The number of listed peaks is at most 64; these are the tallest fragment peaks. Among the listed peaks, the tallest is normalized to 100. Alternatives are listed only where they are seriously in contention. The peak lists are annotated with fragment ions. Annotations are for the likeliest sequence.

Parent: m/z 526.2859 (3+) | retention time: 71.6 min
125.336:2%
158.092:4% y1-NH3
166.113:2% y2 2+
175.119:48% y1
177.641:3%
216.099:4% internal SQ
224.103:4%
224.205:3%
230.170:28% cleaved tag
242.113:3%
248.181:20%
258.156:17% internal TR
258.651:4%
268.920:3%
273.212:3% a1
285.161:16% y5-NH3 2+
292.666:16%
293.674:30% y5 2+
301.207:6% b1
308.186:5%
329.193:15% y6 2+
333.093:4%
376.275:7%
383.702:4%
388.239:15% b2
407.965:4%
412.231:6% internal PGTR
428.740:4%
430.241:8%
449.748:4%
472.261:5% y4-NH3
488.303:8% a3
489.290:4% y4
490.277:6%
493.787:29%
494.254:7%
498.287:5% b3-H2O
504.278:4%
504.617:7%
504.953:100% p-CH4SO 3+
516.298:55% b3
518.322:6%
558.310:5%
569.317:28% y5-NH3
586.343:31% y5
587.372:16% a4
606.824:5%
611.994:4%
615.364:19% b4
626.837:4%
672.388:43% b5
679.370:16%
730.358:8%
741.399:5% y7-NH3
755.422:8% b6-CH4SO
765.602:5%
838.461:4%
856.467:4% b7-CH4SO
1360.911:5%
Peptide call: [+229.1629]-ASQVGM[+15.9949]TAPGTRR (confidence 0.99)
Error: +0.3 ppm | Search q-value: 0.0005 | Source protein: Calponin-2 (CNN2, Q99439) | Location: 216-228 | Organism: Homo sapiens | Stretches of unproven order: M6-T7, G10-T11

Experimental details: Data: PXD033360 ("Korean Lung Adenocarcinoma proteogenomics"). Sample from Homo sapiens. Recorded for this sample: material: lung tissue; clinical group: never-smoker lung adenocarcinoma without EGFR or ALK alteration; extract: tryptic peptides, high-pH reversed-phase fraction, global proteome; fraction: 9. Proteins were cut into peptides with trypsin. Acquisition: HCD on Q Exactive.